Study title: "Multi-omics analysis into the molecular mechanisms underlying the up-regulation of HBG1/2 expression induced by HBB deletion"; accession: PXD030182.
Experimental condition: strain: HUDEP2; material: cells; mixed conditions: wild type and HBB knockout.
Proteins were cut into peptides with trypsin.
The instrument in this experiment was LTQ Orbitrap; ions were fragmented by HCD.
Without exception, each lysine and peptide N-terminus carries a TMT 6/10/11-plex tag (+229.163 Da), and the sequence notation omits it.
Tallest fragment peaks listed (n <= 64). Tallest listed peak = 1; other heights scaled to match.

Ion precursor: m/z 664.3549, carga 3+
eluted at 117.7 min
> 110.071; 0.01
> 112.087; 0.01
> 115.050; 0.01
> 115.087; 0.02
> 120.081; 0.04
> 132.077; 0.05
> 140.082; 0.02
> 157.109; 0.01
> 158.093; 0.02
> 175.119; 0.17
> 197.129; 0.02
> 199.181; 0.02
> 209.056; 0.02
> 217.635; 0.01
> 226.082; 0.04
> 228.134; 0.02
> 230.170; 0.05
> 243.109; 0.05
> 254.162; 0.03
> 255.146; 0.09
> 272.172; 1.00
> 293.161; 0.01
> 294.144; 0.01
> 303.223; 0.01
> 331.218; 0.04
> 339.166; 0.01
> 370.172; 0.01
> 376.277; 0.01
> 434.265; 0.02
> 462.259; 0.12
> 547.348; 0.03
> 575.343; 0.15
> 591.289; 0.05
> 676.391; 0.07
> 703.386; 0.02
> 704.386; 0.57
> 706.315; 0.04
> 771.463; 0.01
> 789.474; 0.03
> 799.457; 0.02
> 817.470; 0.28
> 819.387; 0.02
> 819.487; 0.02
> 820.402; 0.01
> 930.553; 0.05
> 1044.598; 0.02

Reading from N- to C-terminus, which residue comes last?
Arginine, written R.

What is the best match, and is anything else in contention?
TMLELINQLDGFDPR
Confidence: secure, 99%
Close rivals: -

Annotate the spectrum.
272.172 y2, 704.386 b4, 817.470 b5, 175.119 y1, 575.343 b3, 462.259 b2, 255.146 y2-17, 676.391 a4, 230.170 whole tag, 930.553 b6, 591.289 y5, 243.109 internal-NQ, 331.218 b1, 706.315 y6, 120.081 imm(F), 789.474 a5, 547.348 a3, 254.162 y2-18, 228.134 internal-IN, 158.093 y1-17, 434.265 a2, 1044.598 b7, 799.457 b5-18, 112.087 imm(R-17), 303.223 a1, 370.172 y3-17, 157.109 y1-18

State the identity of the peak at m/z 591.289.
The peak at m/z 591.289 is y5: the last 5 residues (GFDPR), charge 1+.

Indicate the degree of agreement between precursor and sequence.
m/z calculated: 664.3538. Resulting error: +1.6 ppm.